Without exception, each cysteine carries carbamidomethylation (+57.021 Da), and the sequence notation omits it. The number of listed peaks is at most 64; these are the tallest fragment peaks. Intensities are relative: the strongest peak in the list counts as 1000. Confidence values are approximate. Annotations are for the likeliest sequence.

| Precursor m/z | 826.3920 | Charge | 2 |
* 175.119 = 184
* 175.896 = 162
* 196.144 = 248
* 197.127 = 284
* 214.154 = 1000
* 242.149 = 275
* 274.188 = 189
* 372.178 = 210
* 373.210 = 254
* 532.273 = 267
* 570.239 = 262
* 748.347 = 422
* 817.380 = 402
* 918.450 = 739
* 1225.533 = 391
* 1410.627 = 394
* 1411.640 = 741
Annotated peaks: {"a(2)+": 214.154, "y(8)+": 918.450, "y(6)+": 748.347, "prec-H2O++": 817.380, "y(12)+": 1410.627, "b(2)+": 242.149, "y(4)+": 532.273, "b(5)-NH3+": 570.239, "y(2)+": 274.188, "y(1)+": 175.119}
Putative peptide: QIANCFGITDEEVR, 0.99
Formula: C69H110N20O25S; Theoretical neutral mass: 1650.7672 Da; Mass error: +1.4 ppm; Share of listed intensity explained: 64%; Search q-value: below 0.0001; Protein: Carbamoyl phosphate synthase arginine-specific large chain (THAPSDRAFT_40323, B8BZG0); Position in protein: 890-903; Precursor neutral mass: 1650.769 Da

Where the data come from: Sample details: organism: Thalassiosira pseudonana; strain: CCMP1335; material: whole cells; treatment: zinc added (no cobalt); time: log phase; medium: EDTA-buffered trace metal seawater medium. Protein digestion was performed with trypsin. Source instrument: Q Exactive.